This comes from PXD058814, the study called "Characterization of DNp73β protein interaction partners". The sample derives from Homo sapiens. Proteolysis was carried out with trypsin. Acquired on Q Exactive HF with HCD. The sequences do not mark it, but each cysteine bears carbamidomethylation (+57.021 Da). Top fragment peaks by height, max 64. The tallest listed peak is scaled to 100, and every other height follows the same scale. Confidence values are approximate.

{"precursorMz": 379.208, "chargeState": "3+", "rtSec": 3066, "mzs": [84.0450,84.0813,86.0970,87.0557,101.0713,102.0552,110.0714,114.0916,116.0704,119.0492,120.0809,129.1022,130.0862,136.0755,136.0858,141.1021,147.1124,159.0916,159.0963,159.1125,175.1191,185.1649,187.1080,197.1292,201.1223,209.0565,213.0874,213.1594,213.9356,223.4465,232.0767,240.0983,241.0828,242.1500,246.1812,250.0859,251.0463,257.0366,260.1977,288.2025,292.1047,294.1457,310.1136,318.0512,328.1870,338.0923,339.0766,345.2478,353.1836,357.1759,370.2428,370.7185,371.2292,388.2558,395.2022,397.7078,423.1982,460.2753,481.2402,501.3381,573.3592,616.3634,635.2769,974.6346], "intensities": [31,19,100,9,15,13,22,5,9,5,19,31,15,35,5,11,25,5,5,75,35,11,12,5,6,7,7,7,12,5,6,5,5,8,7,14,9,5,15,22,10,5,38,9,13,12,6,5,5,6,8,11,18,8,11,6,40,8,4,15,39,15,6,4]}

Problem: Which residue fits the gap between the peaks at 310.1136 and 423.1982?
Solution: Gap of 113.0846 observed, consistent with residue mass 113.0841 for leucine or isoleucine (L/I).

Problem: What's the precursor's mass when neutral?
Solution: It is 1134.602 Da, since (m/z − 1.00728) × 3 gives that value.

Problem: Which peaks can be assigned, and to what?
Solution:
| m/z | ion |
|---|---|
| 147.1124 | y1 |
| 260.1977 | y2 |
| 388.2558 | y3 |
| 501.3381 | y4 |
| 616.3634 | y5 |
| 310.1136 | b3 |
| 423.1982 | b4 |
| 635.2769 | b6 |
| 129.1022 | y1-H2O |
| 130.0862 | y1-NH3 |
| 370.2428 | y3-H2O |
| 371.2292 | y3-NH3 |
| 292.1047 | b3-H2O |
| 395.2022 | a4 |
| 357.1759 | int(DIQ) |
| 84.0450 | immonium Q-NH3 |
| 84.0813 | immonium K-NH3 |
| 86.0970 | immonium L/I |
| 101.0713 | immonium Q |
| 110.0714 | immonium H |

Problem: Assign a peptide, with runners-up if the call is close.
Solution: HGDLPDIQIK (almost certain)

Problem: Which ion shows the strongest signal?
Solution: At m/z 86.0970 the ion is immonium L/I, which denotes the immonium ion of leucine or isoleucine.

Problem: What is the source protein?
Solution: DNA-dependent protein kinase catalytic subunit (PRKDC, P78527), residues 2777 to 2786.

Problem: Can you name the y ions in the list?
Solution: y1, y2, y3, y4 and y5.